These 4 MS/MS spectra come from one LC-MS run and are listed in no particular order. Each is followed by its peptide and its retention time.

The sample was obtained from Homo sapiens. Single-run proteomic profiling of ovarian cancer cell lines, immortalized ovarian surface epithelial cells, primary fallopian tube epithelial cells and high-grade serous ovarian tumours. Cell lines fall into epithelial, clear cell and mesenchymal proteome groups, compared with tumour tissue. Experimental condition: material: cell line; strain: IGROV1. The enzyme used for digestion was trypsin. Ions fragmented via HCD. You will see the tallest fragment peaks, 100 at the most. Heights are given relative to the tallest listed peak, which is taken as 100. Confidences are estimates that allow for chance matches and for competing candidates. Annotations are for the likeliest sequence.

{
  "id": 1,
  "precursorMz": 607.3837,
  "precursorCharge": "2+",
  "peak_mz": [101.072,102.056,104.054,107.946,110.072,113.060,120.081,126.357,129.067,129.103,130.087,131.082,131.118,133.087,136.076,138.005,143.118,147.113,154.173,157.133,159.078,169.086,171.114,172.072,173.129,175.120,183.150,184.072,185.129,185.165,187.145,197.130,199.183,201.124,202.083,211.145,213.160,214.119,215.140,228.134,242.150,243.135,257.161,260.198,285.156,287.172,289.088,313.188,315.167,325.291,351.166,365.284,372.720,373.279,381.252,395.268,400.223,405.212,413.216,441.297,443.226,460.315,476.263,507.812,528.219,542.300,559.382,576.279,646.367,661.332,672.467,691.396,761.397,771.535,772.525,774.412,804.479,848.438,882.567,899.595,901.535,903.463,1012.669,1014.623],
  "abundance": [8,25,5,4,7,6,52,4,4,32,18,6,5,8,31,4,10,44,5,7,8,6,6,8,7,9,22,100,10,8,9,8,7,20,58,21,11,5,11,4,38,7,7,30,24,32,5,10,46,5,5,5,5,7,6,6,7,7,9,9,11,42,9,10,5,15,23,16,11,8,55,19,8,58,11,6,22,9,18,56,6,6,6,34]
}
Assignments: 147.113 y1 +K; 260.198 y2 +L; 373.279 y3 +I; 460.315 y4 +S; 559.382 y5 +V; 672.467 y6 +L; 771.535 y7 +V; 899.595 y8 +Q; 202.083 b2 +(carb)-SA; 315.167 b3 +L; 443.226 b4 +Q; 542.300 b5 +V; 129.103 y1-18; 130.087 y1-17; 882.567 y8-17; 441.297 y8-18^2; 184.072 b2-18; 287.172 a3; 157.133 internal-AL-28; 173.129 internal-SI-28; 185.129 internal-AL; 185.165 internal-VL-28; 201.124 internal-SI; 213.160 internal-VL; 228.134 internal-QV; 242.150 internal-LQ; 313.188 internal-ALQ; 101.072 immonium Q
Sequence: (carb)-SALQVLVSILK, 99%
Recorded at 255.1 min

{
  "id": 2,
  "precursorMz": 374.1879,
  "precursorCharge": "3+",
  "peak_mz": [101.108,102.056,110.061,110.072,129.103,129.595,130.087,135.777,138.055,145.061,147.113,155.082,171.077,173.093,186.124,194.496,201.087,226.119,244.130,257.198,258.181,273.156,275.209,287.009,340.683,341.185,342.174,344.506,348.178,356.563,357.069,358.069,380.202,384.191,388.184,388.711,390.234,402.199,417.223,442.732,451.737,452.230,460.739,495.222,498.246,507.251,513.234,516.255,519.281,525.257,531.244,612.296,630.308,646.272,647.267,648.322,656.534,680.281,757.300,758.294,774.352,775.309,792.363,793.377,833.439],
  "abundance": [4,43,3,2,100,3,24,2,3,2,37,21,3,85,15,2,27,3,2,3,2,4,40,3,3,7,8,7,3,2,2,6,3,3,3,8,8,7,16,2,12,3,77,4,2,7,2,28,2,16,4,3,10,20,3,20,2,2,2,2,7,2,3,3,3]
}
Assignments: 147.113 y1 +K; 275.209 y2 +K; 390.234 y3 +D; 519.281 y4 +E; 648.322 y5 +E; 388.711 y6^2 +K; 833.439 y7 +G; 417.223 y7^2; 460.739 y8^2 +S; 525.257 y9^2 +E; 201.087 b2 +AE; 129.103 y1-18; 130.087 y1-17; 257.198 y2-18; 258.181 y2-17; 129.595 y2-17^2; 630.308 y5-18; 380.202 y6-17^2; 451.737 y8-18^2; 452.230 y8-17^2; 516.255 y9-18^2; 173.093 a2; 145.061 internal-SG; 186.124 internal-GK; 244.130 internal-DK; 273.156 internal-SGK; 402.199 internal-ESGK; 101.108 immonium K; 102.056 immonium E
Sequence: AESGKEEDKK, 99%
Recorded at 3.1 min

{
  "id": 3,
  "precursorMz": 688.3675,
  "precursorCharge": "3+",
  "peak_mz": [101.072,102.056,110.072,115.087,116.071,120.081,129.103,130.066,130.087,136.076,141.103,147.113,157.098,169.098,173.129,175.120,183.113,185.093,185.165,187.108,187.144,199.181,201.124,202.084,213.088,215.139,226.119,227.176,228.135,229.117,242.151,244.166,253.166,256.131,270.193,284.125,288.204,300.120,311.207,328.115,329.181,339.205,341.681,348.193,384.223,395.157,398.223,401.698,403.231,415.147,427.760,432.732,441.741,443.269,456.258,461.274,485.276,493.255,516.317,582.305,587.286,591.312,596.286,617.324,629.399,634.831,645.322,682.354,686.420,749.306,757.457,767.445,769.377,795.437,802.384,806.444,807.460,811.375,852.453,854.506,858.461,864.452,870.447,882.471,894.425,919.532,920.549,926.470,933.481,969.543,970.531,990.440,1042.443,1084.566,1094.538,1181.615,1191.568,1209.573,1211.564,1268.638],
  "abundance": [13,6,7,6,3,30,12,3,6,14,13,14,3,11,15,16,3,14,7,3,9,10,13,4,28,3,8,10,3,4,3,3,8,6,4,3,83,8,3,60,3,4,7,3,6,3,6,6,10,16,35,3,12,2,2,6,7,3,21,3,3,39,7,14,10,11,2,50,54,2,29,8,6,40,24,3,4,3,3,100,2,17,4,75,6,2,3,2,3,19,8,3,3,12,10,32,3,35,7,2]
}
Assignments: 175.120 y1 +R; 288.204 y2 +L; 403.231 y3 +D; 516.317 y4 +L; 629.399 y5 +L; 686.420 y6 +G; 757.457 y7 +A; 854.506 y8 +P; 427.760 y8^2; 969.543 y9 +D; 485.276 y9^2; 1084.566 y10 +D; 1181.615 y11 +P; 591.312 y11^2; 1268.638 y12 +S; 634.831 y12^2; 270.193 b2 +LR; 456.258 b4 +EG; 682.354 b6 +PE; 341.681 b6^2; 795.437 b7 +L; 398.223 b7^2; 882.471 b8 +S; 441.741 b8^2; 1094.538 b10 +PD; 1209.573 b11 +D; 582.305 y11-18^2; 253.166 b2-17; 864.452 b8-18; 432.732 b8-18^2; 1191.568 b11-18; 596.286 b11-18^2; 767.445 a7; 141.103 internal-PA-28; 157.098 internal-SP-28; 169.098 internal-PA; 173.129 internal-LS-28; 183.113 internal-LS-18; 185.093 internal-SP; 199.181 internal-LL-28; 201.124 internal-LS; 213.088 internal-PD; 226.119 internal-PAG; 227.176 internal-LL; 229.117 internal-LD; 242.151 internal-AGL; 284.125 internal-EGP; 300.120 internal-SPD; 328.115 internal-PDD; 339.205 internal-PAGL; 415.147 internal-SPDD; 102.056 immonium E
Sequence: LREGPELSPDDPAGLLDLR, 99%
Recorded at 197.1 min

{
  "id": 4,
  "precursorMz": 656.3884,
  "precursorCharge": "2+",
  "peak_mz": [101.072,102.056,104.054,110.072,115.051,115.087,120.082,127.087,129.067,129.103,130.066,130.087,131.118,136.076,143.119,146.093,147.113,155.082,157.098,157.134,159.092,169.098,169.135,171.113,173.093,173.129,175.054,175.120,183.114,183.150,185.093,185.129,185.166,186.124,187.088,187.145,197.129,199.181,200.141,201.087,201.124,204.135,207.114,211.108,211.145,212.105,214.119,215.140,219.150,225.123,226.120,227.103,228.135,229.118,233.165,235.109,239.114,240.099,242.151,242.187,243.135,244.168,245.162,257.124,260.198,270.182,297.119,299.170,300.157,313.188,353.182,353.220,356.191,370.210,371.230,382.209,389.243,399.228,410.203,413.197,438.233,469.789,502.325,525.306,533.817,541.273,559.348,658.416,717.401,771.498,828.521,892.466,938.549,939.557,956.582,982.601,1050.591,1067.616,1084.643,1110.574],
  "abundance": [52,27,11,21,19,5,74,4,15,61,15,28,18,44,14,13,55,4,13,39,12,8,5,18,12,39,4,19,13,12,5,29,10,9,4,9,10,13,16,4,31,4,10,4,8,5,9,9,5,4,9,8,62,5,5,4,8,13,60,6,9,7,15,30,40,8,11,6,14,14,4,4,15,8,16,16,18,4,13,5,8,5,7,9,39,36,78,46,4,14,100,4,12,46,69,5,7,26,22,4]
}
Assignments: 147.113 y1 +K; 260.198 y2 +L; 389.243 y3 +E; 502.325 y4 +L; 559.348 y5 +G; 658.416 y6 +V; 771.498 y7 +L; 828.521 y8 +G; 956.582 y9 +Q; 1084.643 y10 +Q; 115.051 b1 +(carb)-A; 228.135 b2 +L; 356.191 b3 +Q; 541.273 b5 +QG; 129.103 y1-18; 130.087 y1-17; 242.187 y2-18; 371.230 y3-18; 939.557 y9-17; 469.789 y9-18^2; 1067.616 y10-17; 533.817 y10-18^2; 200.141 a2; 143.119 internal-GL-28; 157.098 internal-VG; 171.113 internal-GL; 215.140 internal-LE-28; 225.123 internal-LE-18; 242.151 internal-LQ; 243.135 internal-LE; 257.124 internal-QQ; 270.182 internal-GLV; 299.170 internal-QGL; 300.157 internal-GLE; 370.210 internal-LQQ; 399.228 internal-VGLE; 101.072 immonium Q; 102.056 immonium E
Sequence: (carb)-ALQQGLVGLELK, 99%
Recorded at 219.2 min